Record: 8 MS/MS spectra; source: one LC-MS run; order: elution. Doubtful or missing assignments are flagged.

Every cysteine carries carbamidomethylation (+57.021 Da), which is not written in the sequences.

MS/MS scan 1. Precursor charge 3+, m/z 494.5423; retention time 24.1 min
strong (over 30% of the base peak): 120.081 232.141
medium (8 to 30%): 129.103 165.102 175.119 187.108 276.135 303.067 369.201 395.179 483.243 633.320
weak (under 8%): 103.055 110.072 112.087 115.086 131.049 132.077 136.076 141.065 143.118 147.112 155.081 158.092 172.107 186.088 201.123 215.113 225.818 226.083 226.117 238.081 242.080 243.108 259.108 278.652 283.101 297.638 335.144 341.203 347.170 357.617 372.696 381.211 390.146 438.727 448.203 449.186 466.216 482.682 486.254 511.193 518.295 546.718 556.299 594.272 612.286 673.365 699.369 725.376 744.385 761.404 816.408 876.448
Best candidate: not identified

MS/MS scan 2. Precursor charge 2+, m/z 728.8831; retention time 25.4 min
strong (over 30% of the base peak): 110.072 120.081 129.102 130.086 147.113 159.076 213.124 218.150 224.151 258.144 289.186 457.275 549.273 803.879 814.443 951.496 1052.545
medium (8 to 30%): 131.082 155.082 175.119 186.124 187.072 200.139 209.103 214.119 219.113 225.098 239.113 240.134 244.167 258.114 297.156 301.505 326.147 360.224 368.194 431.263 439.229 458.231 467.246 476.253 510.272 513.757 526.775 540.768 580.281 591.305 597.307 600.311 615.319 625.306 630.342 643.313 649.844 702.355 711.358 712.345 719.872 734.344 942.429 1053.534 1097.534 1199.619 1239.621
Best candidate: no reliable match

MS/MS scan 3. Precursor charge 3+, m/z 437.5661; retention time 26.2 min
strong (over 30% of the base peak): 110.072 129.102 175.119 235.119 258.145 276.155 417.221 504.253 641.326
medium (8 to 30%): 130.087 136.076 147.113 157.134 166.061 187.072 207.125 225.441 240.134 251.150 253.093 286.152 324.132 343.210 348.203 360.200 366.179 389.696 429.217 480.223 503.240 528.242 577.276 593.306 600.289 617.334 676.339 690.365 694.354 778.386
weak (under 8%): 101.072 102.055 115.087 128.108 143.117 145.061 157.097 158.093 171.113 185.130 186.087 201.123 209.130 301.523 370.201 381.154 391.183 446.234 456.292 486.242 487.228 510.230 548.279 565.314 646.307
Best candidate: VGEHGLTLSGGQR
ID confidence: 99%
Mods: none; Formula: C54H91N19O19
Labelled peaks: imm(Q) at 101.07; imm(E) at 102.06; imm(H) at 110.07; a2 at 129.10; int GL-28 at 143.12; int SG at 145.06; b2 at 157.10; y1-17 at 158.09; int GL at 171.11; y1 at 175.12; int GQ at 186.09; int GE at 187.07; int LS at 201.12; a3 at 258.15; y2-17 at 286.15; int GEH at 324.13; y3 at 360.20; int GEHG at 381.15; y4 at 417.22; b5 at 480.22; y5-18 at 486.24; y5-17 at 487.23; y5 at 504.25; a6 at 565.31; b6 at 593.31; y6 at 617.33; b7-18 at 676.34; b7 at 694.35

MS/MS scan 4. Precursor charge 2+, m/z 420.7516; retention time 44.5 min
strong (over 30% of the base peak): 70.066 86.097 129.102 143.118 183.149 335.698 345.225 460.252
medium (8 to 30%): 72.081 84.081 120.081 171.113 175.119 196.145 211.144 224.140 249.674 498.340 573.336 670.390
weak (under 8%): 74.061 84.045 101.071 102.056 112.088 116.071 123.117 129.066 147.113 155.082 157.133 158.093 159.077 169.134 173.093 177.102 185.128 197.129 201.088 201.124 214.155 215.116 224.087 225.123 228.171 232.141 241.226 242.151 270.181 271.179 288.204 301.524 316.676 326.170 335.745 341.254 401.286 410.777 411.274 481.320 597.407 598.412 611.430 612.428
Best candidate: GLPLDLGR
ID confidence: 95%
Mods: none; Formula: C37H65N11O11
Labelled peaks: imm(P) at 70.07; imm(L/I) at 86.10; imm(R-17) at 112.09; a2 at 143.12; y1-17 at 158.09; b2 at 171.11; y1 at 175.12; int LP-28 at 183.15; int LP at 211.14; y2-17 at 215.12; y2 at 232.14; int PLD at 326.17; y6^2+ at 335.70; y3 at 345.23; y4 at 460.25; y5 at 573.34; y6 at 670.39

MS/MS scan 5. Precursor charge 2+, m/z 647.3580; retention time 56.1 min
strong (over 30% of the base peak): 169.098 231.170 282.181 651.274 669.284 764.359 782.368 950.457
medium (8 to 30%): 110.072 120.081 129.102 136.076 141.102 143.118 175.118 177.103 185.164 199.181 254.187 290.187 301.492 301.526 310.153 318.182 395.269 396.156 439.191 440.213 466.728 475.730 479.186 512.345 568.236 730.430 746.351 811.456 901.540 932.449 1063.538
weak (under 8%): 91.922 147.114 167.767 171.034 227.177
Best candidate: not identified

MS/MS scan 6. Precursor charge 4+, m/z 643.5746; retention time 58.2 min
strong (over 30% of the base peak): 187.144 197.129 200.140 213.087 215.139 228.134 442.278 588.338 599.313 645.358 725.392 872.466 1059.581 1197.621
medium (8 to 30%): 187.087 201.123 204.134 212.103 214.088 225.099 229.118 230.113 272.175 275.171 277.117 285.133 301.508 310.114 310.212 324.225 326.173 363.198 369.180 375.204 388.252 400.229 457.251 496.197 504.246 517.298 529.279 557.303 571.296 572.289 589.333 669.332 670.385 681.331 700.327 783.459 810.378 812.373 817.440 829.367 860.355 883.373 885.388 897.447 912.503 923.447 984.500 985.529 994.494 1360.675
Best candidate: unassigned

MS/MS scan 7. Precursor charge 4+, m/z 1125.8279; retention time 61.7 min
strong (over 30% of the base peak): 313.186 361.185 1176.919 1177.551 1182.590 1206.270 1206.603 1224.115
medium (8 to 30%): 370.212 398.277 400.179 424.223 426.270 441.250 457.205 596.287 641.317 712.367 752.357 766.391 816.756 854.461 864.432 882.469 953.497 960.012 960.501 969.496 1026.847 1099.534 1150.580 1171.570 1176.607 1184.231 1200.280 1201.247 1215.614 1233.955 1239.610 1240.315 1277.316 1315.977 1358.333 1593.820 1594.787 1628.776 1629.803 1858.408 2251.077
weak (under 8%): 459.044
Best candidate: unidentified

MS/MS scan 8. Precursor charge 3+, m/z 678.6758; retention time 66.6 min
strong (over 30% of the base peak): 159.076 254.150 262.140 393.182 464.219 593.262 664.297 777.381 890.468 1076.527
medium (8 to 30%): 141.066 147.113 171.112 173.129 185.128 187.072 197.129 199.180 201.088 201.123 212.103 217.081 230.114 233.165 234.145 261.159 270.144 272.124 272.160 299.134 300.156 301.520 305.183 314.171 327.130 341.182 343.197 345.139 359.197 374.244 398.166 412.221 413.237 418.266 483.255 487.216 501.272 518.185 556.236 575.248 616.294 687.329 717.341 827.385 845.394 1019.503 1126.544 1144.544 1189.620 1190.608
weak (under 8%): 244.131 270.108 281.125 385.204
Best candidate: unknown

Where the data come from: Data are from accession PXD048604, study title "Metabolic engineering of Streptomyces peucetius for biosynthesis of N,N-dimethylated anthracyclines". Organism(s): Streptomyces peucetius subsp. caesius. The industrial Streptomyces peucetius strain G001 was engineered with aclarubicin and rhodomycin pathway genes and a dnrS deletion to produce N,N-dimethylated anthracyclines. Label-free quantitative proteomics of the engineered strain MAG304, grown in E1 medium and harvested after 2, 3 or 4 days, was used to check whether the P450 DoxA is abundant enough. Proteins were proteolysed with trypsin. The measurements used Q Exactive HF as the mass spectrometer and HCD for fragmentation.